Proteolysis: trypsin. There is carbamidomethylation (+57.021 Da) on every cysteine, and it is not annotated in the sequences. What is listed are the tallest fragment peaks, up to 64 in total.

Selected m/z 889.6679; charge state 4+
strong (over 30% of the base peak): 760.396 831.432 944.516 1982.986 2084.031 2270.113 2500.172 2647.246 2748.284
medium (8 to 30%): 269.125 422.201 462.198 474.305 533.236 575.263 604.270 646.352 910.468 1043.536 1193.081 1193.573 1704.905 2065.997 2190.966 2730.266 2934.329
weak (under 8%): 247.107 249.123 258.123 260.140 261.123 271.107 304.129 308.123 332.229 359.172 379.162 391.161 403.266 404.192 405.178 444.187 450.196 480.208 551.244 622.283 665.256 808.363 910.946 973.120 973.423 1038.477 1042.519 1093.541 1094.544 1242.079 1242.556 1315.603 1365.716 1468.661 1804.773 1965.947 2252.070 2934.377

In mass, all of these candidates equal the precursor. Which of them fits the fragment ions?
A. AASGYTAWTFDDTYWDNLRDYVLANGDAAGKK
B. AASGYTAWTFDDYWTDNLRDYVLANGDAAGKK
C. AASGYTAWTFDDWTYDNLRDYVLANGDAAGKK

Best fit: C
Count the b and y ions that match: 19 for A, 19 for B and 22 for C.

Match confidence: 99%
Fragment annotation:
249.123,int. TF
258.123,int. AW
269.125,b4-H2O
308.123,int. SGY
332.229,y3
359.172,int. TAW
379.162,int. ASGY
403.266,y4
422.201,a5
450.196,b5
474.305,y5
533.236,b6-H2O
551.244,b6
604.270,b7-H2O
622.283,b7
646.352,y7
760.396,y8
808.363,b8
831.432,y9
910.468,y17 2+
944.516,y10
1038.477,b10-H2O
1042.519,y19 2+
1193.081,y21 2+
1193.573,y21 2+ isotope
1242.079,y22-NH3 2+
1315.603,y23-NH3 2+
1704.905,y16
1965.947,y18-NH3
1982.986,y18
2084.031,y19
2270.113,y20
2500.172,y22
2647.246,y23
2730.266,y24-H2O
2748.284,y24
2934.377,y25